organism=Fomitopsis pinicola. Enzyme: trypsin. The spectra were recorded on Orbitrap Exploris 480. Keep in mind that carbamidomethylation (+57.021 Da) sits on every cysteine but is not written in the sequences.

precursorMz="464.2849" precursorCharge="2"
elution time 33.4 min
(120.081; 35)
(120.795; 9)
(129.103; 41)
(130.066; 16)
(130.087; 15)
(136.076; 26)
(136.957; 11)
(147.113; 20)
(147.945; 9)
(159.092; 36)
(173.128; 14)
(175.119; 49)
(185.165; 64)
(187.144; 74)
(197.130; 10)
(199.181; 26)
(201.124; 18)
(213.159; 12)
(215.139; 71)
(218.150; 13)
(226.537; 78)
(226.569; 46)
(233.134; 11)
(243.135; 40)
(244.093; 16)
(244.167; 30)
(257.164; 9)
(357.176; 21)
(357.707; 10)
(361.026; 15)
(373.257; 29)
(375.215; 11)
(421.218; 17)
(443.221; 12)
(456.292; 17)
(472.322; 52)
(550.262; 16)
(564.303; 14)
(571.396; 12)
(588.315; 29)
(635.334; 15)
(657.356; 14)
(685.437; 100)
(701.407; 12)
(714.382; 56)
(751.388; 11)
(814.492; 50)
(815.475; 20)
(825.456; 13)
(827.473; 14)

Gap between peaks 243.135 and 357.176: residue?
The gap amounts to 114.041; the matching residue is asparagine (N) at residue mass 114.043.

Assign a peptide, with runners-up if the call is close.
IENVVVVR
Estimated confidence: near certain, 99%

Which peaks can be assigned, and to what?
y1 (175.119), a2 (215.139), b2 (243.135), y2-NH3 (257.164), b3 (357.176), y3 (373.257), y4 (472.322), y5 (571.396), y6 (685.437)

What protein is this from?
Putative Xaa-Pro aminopeptidase P (DAEQUDRAFT_725279, A0A165R738, Daedalea quercina), residues 531 to 538 (not unique: other genes encoding it, 1).